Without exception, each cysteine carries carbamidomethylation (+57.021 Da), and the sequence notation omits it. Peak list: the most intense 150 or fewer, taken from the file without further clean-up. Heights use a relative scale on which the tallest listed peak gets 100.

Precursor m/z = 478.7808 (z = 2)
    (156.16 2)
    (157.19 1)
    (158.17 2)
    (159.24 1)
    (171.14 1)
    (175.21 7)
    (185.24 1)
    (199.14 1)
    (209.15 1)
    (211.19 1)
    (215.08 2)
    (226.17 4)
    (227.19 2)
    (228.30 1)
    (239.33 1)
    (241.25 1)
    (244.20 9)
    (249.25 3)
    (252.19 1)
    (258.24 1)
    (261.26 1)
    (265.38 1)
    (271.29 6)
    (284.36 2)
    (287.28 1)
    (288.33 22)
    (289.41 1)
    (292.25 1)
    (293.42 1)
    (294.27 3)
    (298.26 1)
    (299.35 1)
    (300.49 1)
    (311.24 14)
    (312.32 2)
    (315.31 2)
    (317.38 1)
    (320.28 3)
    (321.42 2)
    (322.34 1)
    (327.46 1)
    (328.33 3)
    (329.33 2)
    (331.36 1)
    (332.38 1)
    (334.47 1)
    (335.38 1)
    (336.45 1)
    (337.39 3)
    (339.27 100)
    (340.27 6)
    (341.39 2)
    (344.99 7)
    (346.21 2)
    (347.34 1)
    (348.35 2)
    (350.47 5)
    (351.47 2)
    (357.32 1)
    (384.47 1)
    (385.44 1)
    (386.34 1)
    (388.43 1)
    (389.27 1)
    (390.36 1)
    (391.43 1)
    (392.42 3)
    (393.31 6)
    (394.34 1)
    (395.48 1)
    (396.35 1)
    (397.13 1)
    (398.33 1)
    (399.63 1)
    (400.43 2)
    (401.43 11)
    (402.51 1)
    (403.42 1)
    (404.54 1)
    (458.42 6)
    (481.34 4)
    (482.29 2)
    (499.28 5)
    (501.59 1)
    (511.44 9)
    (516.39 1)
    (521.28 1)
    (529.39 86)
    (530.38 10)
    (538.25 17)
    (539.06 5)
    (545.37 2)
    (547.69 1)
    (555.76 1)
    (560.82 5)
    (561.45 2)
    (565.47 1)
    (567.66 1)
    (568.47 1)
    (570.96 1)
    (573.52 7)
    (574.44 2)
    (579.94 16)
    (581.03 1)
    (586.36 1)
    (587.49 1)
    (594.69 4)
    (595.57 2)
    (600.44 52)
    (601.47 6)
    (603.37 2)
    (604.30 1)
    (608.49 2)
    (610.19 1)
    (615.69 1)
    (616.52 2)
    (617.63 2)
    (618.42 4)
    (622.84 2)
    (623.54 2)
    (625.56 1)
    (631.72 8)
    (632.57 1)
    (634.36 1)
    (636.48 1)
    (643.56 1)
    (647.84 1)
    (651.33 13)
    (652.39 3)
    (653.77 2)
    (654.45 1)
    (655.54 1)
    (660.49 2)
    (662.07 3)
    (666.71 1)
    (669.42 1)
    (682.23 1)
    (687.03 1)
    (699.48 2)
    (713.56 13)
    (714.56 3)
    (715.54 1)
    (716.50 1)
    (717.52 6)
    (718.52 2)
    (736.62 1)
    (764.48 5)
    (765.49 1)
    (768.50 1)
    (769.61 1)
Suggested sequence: ENLAAGLLR (confidence 99%)
PTMs: none
Monoisotopic mass: 955.5451 Da
Precursor error: +2.1 ppm
Explained intensity: 61%
Cleavages seen: 7 of 8
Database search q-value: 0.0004
Protein match: RNA methyltransferase (B9G79_13820, A0A1Z3NAX0)
Taxon: Bdellovibrio bacteriovorus
Observed mass: 955.547 Da
Order not shown by the fragments: E1-N2
Fragment ions:
- 175.21: y1
- 226.17: b2-H2O
- 244.20: b2
- 271.29: y2-NH3
- 288.33: y2
- 339.27: b3-H2O
- 401.43: y3
- 402.51: y3 13C
- 458.42: y4
- 481.34: b5-H2O
- 499.28: b5
- 511.44: y5-H2O
- 529.39: y5
- 530.38: y5 13C
- 538.25: b6-H2O
- 539.06: b6-H2O 13C
- 600.44: y6
- 601.47: y6 13C
- 651.33: b7-H2O
- 713.56: y7
- 714.56: y7 13C
- 764.48: b8-H2O
- 765.49: b8-H2O 13C

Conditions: The sample: organism: Bdellovibrio bacteriovorus; material: cells; extract: sucrose gradient top fraction (soluble cytosolic proteins); method: LTQ Orbitrap Velos, CID, 120 min stepped gradient. Proteins were proteolysed with trypsin. The method of fragmentation was CID. MS2 resolution: low (0.5 m/z tolerance).